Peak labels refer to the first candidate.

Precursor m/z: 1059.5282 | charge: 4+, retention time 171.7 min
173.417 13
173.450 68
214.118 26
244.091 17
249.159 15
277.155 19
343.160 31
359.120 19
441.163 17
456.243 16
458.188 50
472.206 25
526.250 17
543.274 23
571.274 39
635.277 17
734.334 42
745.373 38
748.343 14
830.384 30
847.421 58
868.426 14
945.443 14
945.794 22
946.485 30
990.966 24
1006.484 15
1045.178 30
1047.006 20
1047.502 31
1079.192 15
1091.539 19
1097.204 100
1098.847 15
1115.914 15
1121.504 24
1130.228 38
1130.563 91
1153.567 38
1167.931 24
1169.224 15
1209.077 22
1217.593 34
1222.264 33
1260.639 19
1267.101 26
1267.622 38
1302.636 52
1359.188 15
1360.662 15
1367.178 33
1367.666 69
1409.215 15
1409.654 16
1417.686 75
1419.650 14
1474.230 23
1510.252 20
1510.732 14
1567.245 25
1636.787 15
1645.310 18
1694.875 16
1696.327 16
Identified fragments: 745.373 [y6], 1121.504 [y9 +FND], 868.426 [y15 2+], 1047.006 [y18 2+ +LED], 1153.567 [y20 2+ +NV], 1267.101 [y22 2+ +VQ], 1302.636 [y23 2+ +A], 1367.178 [y24 2+ +E], 1417.686 [y25 2+ +T], 945.443 [y25 3+], 1474.230 [y26 2+ +L], 1567.245 [y28 2+ +DA], 1045.178 [y28 3+], 1645.310 [y30 2+ +GV], 1097.204 [y30 3+], 1130.228 [y31 3+ +V], 1167.931 [y32 3+ +L], 1222.264 [y33 3+ +Y], 214.118 [b2 +VN], 343.160 [b3 +E], 458.188 [b4 +D], 571.274 [b5 +I], 734.334 [b6 +Y], 847.421 [b7 +L], 946.485 [b8 +V], 1217.593 [b11 +GVD], 1360.662 [y12-H2O], 1209.077 [y21-NH3 2+], 1636.787 [y30-NH3 2+], 441.163 [b4-NH3], 830.384 [b7-NH3], 543.274 [a5], 244.091 [internal-NE], 249.159 [internal-IY-CO], 277.155 [internal-IY], 359.120 [internal-NED], 456.243 [internal-NVLE], 472.206 [internal-NEDI], 1047.502 [y18 2+ isotope], 1130.563 [y31 3+ isotope]
Suggested sequence: VNEDIYLVGVDALTEAVQNVLEDKQTGTVFNDHFSQAR, high
Modifications: none; Formula: C185H288N50O64; Calculated mass: 4234.0818 Da; Error: +0.4 ppm; Explained intensity: 71%; Taxon: Enterocloster citroniae; Stretches of unproven order: V1-N2, G9-V10, V17-Q18, N19-V20, L21-D23, K24-V29, F30-D32, H33-R38

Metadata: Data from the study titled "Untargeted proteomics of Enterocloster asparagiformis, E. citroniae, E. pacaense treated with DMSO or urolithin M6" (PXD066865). Sample conditions: material: cell lysate; treatment: vehicle (DMSO); time: 4 h. Digestion: trypsin. The spectra were recorded on Orbitrap Fusion.